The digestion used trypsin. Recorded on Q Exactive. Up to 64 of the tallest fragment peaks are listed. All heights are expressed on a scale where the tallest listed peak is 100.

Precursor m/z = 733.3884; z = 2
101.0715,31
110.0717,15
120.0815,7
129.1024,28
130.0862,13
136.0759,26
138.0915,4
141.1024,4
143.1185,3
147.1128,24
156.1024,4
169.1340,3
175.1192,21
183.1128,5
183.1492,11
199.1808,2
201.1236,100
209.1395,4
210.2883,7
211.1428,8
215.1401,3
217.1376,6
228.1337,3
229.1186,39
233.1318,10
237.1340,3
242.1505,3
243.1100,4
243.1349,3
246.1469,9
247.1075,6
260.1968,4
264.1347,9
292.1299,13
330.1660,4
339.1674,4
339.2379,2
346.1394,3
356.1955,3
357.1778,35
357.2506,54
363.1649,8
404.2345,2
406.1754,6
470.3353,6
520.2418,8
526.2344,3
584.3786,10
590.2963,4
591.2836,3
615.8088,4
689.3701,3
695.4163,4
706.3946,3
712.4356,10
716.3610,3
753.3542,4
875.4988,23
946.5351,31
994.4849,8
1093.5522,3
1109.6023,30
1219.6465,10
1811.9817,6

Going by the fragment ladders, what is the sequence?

The 2+ precursor at m/z 733.3884 corresponds to a neutral mass of 1464.762 Da.

y series from the C-terminal end, starting value H2O + H+ (19.018):
y1 147.1128: +128.0950 = K
y2 260.1968: +113.0840 = L/I
y3 357.2506: +97.0538 = P
y4 470.3353: +113.0847 = L/I
y5 584.3786: +114.0433 = N
y6 712.4356: +128.0570 = Q
y7 875.4988: +163.0632 = Y
y8 946.5351: +71.0363 = A
y9 1109.6023: +163.0672 = Y
From the last y ion to the intact peptide (MH+): 356.17 = a gap, not read here

Beginning at a proton (1.007), read the b ions from the N-terminus:
b2 229.1186: +228.1113 = maybe D + L/I, or E + V, or M + P; order not shown
b3 357.1778: +128.0592 = Q
b4 520.2418: +163.0640 = Y
b5 591.2836: +71.0418 = A

The steps fix [228.1113]QYAYQNLPLK, where a mass stands for residues that they leave open. I and L are not distinguished.

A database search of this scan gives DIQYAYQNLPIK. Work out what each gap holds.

DI accounts for the 228.1113 gap (calc. 228.111).
Its calculated mass is 1464.761 Da, and the precursor gives 1464.762.

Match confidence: 99%
Peak assignments: 201.12: a2, 357.25: y3, 229.12: b2, 357.18: b3, 946.54: y8, 101.07: imm(Q), 1109.60: y9, 129.10: y1-H2O, 136.08: imm(Y), 147.11: y1, 875.50: y7, 292.13: internal-QY, 130.09: y1-NH3, 183.15: internal-LP-CO, 584.38: y5, 712.44: y6, 264.13: internal-QY-CO, 363.16: internal-QYA, 520.24: b4, 211.14: internal-LP, 470.34: y4, 406.18: internal-YQN, 243.11: internal-QN, 695.42: y6-NH3, 260.20: y2, 339.17: b3-H2O, 526.23: internal-QYAY, 356.20: internal-QNL, 242.15: internal-IQ, 591.28: b5, 228.13: internal-NL, 339.24: y3-H2O